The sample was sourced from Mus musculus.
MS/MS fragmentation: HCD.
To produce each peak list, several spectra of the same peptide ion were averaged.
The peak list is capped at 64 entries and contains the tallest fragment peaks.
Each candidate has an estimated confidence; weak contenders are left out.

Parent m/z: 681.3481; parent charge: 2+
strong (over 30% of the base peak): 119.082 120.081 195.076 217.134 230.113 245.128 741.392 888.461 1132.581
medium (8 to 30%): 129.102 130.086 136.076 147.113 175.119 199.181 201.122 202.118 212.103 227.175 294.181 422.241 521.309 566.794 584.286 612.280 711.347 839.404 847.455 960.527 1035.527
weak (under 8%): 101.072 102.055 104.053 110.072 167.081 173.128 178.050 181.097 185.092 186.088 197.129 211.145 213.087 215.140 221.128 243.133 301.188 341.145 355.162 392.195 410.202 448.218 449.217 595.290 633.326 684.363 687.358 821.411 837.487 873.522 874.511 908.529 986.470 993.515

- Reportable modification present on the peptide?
  No reportable modification.

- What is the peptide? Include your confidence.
  TQPFFGYVGAFK - near certain

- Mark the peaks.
  147.11 = y1; 294.18 = y2; 422.24 = y4; 521.31 = y5; 741.39 = y7; 888.46 = y8; 1035.53 = y9; 1132.58 = y10; 566.79 = y10²⁺; 230.11 = b2; 129.10 = y1-H2O; 130.09 = y1-NH3; 212.10 = b2-H2O; 213.09 = b2-NH3; 202.12 = a2; 217.13 = int. PF-CO; 245.13 = int. PF; 392.20 = int. PFF; 449.22 = int. PFFG; 612.28 = int. PFFGY; 711.35 = int. PFFGYV; 101.07 = immonium Q; 120.08 = immonium F; 136.08 = immonium Y

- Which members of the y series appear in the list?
  y1, y2, y4, y5, y7, y8, y9 and y10.

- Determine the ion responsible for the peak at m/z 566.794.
  The identity of the m/z 566.794 peak is y10²⁺: the last 10 residues (PFFGYVGAFK), charge 2+.